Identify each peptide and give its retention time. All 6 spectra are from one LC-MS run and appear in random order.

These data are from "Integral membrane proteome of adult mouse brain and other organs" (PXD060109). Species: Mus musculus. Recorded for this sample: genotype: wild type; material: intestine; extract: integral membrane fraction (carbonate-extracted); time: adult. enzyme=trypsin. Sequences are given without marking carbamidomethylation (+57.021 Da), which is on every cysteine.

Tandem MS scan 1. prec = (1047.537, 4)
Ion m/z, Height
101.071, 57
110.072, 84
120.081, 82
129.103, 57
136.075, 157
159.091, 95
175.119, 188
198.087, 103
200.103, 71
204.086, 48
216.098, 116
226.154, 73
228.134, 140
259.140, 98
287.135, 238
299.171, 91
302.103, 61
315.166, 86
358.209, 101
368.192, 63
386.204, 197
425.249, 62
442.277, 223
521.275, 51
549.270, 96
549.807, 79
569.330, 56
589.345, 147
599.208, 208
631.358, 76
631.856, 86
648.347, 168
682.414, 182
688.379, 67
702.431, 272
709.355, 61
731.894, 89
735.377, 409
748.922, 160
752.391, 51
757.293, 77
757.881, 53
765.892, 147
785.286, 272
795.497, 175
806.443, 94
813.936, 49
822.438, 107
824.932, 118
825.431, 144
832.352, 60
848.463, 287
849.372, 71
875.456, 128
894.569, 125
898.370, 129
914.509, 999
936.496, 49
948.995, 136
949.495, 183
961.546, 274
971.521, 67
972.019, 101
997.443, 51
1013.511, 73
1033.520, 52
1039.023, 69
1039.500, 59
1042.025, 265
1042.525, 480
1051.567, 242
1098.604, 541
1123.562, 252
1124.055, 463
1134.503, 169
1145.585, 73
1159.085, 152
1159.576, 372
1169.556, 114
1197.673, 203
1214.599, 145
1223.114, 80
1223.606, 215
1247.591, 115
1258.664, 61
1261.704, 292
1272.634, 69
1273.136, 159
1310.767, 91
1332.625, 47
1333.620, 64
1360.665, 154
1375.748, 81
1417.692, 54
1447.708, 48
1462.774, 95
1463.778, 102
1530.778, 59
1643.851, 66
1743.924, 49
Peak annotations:
175.119: y1+ +R
442.277: y4+ +PGL
589.345: y5+ +F
702.431: y6+ +I
914.509: y8+ +PD
1051.567: y9+ +H
1261.704: y11+ +PL
631.358: y11++
1375.748: y12+ +N
688.379: y12++
1462.774: y13+ +S
731.894: y13++
824.932: y14++ +W
875.456: y15++ +T
948.995: y16++ +F
1013.511: y17++ +E
1042.025: y18++ +G
1123.562: y19++ +Y
1159.085: y20++ +A
1223.114: y21++ +Q
1272.634: y22++ +V
216.098: b3+ +ASG
287.135: b4+ +A
386.204: b5+ +V
549.270: b6+ +Y
849.372: b9+ +NGE
1417.692: b14+
709.355: b14++
1530.778: b15+ +L
765.892: b15++
1643.851: b16+ +L
822.438: b16++
971.521: b19++ +VQA
425.249: y4-NH3+
1033.520: y18-NH3++
1214.599: y21-NH3++
198.087: b3-H2O+
368.192: b5-H2O+
832.352: b9-NH3+
259.140: a4+
358.209: a5+
521.275: a6+
200.103: int QA
226.154: int PK
228.134: int VQ
299.171: int VQA
315.166: int SGAV
569.330: int PKLTE
682.414: int PKLTEL
101.071: imm Q
110.072: imm H
120.081: imm F
136.075: imm Y
159.091: imm W
631.856: y11++ isotope
825.431: y14++ isotope
949.495: y16++ isotope
972.019: b19++ isotope
1042.525: y18++ isotope
1124.055: y19++ isotope
1223.606: y21++ isotope
1273.136: y22++ isotope
1463.778: y13+ isotope
Candidate peptides:
  ASGAVYNGEPKLTELLVQAYGEFTWSNPLHPDIFPGLR 99%
tR = 143.5 min

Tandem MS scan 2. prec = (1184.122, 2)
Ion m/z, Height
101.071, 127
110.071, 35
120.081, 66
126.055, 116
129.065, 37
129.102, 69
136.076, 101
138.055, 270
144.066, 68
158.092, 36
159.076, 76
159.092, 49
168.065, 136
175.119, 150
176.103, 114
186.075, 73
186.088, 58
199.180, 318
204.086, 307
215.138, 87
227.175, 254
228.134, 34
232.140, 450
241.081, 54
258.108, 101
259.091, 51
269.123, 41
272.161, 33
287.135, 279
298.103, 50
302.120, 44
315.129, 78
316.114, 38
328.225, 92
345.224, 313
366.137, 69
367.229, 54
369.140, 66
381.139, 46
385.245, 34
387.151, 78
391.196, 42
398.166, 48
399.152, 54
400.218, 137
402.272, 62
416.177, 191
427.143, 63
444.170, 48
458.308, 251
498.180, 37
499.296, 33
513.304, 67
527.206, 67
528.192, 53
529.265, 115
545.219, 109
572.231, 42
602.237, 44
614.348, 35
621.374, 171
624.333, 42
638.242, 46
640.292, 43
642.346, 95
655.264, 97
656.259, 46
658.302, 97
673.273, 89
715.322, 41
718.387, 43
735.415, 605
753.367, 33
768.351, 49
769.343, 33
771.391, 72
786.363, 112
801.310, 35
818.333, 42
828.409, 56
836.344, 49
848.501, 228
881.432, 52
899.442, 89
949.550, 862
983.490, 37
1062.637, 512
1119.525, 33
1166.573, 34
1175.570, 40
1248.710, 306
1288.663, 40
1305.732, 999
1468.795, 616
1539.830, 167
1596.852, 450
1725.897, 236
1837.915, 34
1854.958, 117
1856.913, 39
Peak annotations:
175.119: y1+ +R
232.140: y2+ +G
345.224: y3+ +L
458.308: y4+ +L
621.374: y5+ +Y
735.415: y6+ +N
848.501: y7+ +I
949.550: y8+ +T
1062.637: y9+ +I
1248.710: y10+ +W
1305.732: y11+ +G
1468.795: y12+ +Y
1539.830: y13+ +A
1596.852: y14+ +G
1725.897: y15+ +E
227.175: b2+ +II
328.225: b3+ +T
385.245: b4+ +G
513.304: b5+ +Q
642.346: b6+ +E
771.391: b7+ +E
828.409: b8+ +G
899.442: b9+ +A
1119.525: b11+ +YG
158.092: y1-NH3+
718.387: y6-NH3+
1837.915: y16-NH3+
983.490: y17-NH3++
624.333: b6-H2O+
881.432: b9-H2O+
199.180: a2+
614.348: a6+
129.065: int GA
159.076: int TG
186.088: int GQ
215.138: int IT
228.134: int IN
241.081: int EE-H2O
258.108: int QE
259.091: int EE
269.123: int TGQ-H2O
272.161: int ITG
287.135: int TGQ
298.103: int EEG-H2O
315.129: int GQE
316.114: int EEG
369.140: int QEE-H2O
387.151: int QEE
391.196: int INY
400.218: int ITGQ
416.177: int TGQE
444.170: int GQEE
101.071: imm Q
136.076: imm Y
159.092: imm W
Candidate peptides:
  IITGQEEGAYGWITINYLLGR 99%
tR = 139.7 min

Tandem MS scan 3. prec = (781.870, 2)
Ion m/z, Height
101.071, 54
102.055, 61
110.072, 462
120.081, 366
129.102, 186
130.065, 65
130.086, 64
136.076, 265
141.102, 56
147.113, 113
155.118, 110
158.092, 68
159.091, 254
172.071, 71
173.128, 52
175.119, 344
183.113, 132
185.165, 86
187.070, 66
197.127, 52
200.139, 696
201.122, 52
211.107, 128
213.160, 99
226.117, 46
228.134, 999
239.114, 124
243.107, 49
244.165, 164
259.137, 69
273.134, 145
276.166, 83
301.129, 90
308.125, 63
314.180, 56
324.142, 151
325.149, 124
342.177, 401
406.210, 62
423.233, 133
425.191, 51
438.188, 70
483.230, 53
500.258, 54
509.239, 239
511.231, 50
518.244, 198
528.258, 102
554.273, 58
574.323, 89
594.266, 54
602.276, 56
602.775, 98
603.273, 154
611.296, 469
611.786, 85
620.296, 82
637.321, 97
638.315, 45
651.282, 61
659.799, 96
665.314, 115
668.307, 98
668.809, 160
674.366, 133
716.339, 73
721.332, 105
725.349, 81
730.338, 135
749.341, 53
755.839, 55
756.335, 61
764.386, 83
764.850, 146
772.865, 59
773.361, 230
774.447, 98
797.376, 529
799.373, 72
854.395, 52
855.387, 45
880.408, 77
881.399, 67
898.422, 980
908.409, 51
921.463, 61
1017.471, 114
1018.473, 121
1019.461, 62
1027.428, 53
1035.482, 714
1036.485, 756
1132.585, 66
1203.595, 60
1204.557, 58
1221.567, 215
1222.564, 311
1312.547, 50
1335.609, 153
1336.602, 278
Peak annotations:
175.119: y1+ +R
276.166: y2+ +T
423.233: y3+ +F
554.273: y4+ +M
611.296: y5+ +G
797.376: y6+ +W
898.422: y7+ +T
1035.482: y8+ +H
518.244: y8++
1221.567: y9+ +W
1335.609: y10+ +N
668.307: y10++
228.134: b2+ +NL
342.177: b3+ +N
528.258: b4+ +W
665.314: b5+ +H
158.092: y1-NH3+
259.137: y2-NH3+
406.210: y3-NH3+
594.266: y5-NH3+
880.408: y7-H2O+
881.399: y7-NH3+
1017.471: y8-H2O+
509.239: y8-H2O++
602.276: y9-H2O++
602.775: y9-NH3++
659.799: y10-NH3++
716.339: y11-NH3++
211.107: b2-NH3+
325.149: b3-NH3+
511.231: b4-NH3+
749.341: b6-NH3+
200.139: a2+
314.180: a3+
500.258: a4+
637.321: a5+
772.865: precursor-H2O++
773.361: precursor-NH3++
239.114: int HT
273.134: int NW-CO
301.129: int NW
425.191: int WHT
438.188: int NWH
110.072: imm H
120.081: imm F
159.091: imm W
668.809: y10++ isotope
1018.473: y8-H2O+ isotope
1036.485: y8+ isotope
1222.564: y9+ isotope
Candidate peptides:
  NLNWHTWGMFTR 99%
Likely interfering peptide: NGANEGFHEAVGEIM[Oxidation]SLSAATPK (3+), giving y1+ 147.113, b2+ 172.071, b3+ 243.107, y2+ 244.165, y6+ 574.323, b10+ 1027.428, b13+ 1312.547
tR = 114.4 min

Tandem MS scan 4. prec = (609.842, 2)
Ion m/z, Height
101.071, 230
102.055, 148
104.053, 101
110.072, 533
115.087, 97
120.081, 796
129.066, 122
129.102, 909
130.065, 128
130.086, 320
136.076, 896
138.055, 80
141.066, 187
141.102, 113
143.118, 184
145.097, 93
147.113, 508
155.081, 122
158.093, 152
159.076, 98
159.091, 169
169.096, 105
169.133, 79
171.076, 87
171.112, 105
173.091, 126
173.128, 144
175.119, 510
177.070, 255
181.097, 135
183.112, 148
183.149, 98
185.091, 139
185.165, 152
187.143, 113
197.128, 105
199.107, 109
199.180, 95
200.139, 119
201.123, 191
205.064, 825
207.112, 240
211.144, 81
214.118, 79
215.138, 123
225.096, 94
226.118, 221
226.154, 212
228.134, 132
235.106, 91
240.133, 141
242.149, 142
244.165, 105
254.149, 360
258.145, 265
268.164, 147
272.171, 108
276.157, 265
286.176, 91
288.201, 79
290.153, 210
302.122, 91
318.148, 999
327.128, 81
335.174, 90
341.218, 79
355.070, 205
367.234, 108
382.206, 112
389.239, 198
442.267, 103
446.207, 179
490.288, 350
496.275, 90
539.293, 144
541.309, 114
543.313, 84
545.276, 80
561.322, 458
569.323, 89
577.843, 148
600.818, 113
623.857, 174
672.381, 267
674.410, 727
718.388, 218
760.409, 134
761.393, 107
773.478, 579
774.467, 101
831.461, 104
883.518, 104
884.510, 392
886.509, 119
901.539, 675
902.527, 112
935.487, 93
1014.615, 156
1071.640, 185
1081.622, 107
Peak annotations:
147.113: y1+ +K
276.157: y2+ +E
389.239: y3+ +I
490.288: y4+ +T
561.322: y5+ +A
674.410: y6+ +L
773.478: y7+ +V
901.539: y8+ +Q
1014.615: y9+ +L
1071.640: y10+ +G
205.064: b2+ +M[Oxidation]G
318.148: b3+ +L
446.207: b4+ +Q
545.276: b5+ +V
129.102: y1-H2O+
130.086: y1-NH3+
258.145: y2-H2O+
543.313: y5-H2O+
883.518: y8-H2O+
884.510: y8-NH3+
442.267: y8-H2O++
141.066: b2-CH4SO+
254.149: b3-CH4SO+
382.206: b4-CH4SO+
177.070: a2+
290.153: a3+
577.843: precursor-CH4SO++
268.164: int LAT-H2O
286.176: int LAT
341.218: int LQV
101.071: imm Q
102.055: imm E
104.053: imm M
Candidate peptides:
  M[Oxidation]GLQVLATIEK 99%
tR = 95.1 min

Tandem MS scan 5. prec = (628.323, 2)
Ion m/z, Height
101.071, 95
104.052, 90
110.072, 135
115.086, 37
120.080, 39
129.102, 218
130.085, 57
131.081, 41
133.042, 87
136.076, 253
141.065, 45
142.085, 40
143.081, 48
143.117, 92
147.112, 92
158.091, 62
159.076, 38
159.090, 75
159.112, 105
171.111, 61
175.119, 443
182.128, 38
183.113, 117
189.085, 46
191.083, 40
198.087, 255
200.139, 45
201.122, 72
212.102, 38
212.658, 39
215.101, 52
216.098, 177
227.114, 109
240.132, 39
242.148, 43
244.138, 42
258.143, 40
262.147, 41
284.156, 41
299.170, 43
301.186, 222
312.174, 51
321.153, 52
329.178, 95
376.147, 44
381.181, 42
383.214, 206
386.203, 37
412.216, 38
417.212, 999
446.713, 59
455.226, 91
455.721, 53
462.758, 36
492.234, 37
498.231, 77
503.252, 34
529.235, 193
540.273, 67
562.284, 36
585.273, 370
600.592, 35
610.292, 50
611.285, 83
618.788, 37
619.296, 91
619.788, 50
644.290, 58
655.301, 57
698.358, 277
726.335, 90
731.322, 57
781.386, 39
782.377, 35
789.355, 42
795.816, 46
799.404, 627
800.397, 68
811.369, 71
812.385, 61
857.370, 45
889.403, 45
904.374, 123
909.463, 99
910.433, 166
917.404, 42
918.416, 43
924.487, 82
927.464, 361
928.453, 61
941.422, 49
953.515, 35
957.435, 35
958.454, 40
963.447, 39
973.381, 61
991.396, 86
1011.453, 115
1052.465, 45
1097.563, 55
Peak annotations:
175.119: y1+ +R
312.174: y2+ +H
383.214: y3+ +A
585.273: y5+ +SD
698.358: y6+ +L
799.404: y7+ +T
927.464: y8+ +Q
1097.563: y10+ +GL
159.076: b2+ +AS
216.098: b3+ +G
329.178: b4+ +L
158.091: y1-NH3+
781.386: y7-H2O+
782.377: y7-NH3+
909.463: y8-H2O+
910.433: y8-NH3+
455.226: y8-H2O++
455.721: y8-NH3++
141.065: b2-H2O+
198.087: b3-H2O+
540.273: b6-H2O+
131.081: a2+
301.186: a4+
240.132: int SGL-H2O
258.143: int SGL
299.170: int GLQ
386.203: int SGLQ
101.071: imm Q
110.072: imm H
Candidate peptides:
  ASGLQTLSDAHR 99%
tR = 49.9 min

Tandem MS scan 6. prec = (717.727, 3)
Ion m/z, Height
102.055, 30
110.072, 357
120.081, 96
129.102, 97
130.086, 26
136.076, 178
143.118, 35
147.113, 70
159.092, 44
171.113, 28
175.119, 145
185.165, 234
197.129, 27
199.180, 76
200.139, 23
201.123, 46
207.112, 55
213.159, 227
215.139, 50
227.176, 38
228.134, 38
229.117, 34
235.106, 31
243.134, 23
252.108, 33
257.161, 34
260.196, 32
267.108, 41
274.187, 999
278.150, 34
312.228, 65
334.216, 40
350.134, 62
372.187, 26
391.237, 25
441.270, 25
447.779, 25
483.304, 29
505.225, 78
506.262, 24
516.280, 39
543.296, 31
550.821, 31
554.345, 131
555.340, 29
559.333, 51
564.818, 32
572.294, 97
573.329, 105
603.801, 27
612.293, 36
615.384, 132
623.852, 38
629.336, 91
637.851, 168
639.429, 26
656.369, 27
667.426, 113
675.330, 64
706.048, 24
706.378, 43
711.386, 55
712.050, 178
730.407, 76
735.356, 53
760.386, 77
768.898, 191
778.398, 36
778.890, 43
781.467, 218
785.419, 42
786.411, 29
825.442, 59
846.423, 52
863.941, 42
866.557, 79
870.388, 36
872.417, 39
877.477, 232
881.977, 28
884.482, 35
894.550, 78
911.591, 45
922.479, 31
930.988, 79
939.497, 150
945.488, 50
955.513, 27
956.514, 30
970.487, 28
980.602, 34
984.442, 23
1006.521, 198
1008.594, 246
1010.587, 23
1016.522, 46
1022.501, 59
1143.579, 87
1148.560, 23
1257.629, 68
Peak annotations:
175.119: y1+ +R
274.187: y2+ +V
615.384: y5+ +LLD
730.407: y6+ +D
877.477: y7+ +F
1006.521: y8+ +E
1143.579: y9+ +H
572.294: y9++
1257.629: y10+ +N
483.304: b4+
554.345: b5+ +A
667.426: b6+ +I
334.216: b6++
781.467: b7+ +N
391.237: b7++
894.550: b8+ +I
447.779: b8++
1008.594: b9+ +N
573.329: b10++ +H
637.851: b11++ +E
711.386: b12++ +F
768.898: b13++ +D
825.442: b14++ +L
881.977: b15++ +L
939.497: b16++ +D
257.161: y2-NH3+
372.187: y3-NH3+
120.081: b2-NH3++
564.818: b10-NH3++
629.336: b11-NH3++
760.386: b13-NH3++
930.988: b16-NH3++
639.429: a6+
866.557: a8+
980.602: a9+
712.050: precursor-NH3+++
185.165: int VI-CO
199.180: int LL-CO
200.139: int IN-CO
201.123: int DL-CO
213.159: int VI
227.176: int LL
228.134: int IN
229.117: int DL
252.108: int NH
267.108: int HE
441.270: int LLDV
505.225: int EFDL
102.055: imm E
110.072: imm H
Candidate peptides:
  RVINAININHEFDLLDVR 99%
tR = 116.5 min